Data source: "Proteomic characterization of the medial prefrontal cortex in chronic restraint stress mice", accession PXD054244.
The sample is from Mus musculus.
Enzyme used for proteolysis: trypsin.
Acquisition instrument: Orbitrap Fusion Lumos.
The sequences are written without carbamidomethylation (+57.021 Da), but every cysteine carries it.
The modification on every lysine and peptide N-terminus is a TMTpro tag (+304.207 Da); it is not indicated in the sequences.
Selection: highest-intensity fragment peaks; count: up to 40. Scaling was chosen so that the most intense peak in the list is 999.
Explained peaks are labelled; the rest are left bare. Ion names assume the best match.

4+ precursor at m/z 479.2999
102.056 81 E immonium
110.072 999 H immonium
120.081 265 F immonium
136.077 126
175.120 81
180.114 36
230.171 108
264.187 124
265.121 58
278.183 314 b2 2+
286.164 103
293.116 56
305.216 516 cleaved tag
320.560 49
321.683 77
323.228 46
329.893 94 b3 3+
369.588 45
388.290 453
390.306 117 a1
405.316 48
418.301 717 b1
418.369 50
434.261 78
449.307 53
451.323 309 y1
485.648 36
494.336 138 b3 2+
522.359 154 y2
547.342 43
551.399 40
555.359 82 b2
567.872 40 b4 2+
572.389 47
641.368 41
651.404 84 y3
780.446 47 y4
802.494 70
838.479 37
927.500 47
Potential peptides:
  LHKFEEAK	near certain, 99%
Molecular formula: C70[13C]21H147N15[15N]6O22
Calculated mass: 1913.1556 Da
Matched intensity: 67%
Bond coverage: 7 of 7
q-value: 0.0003
Observed mass: 1913.170 Da
Stretches of unproven order: none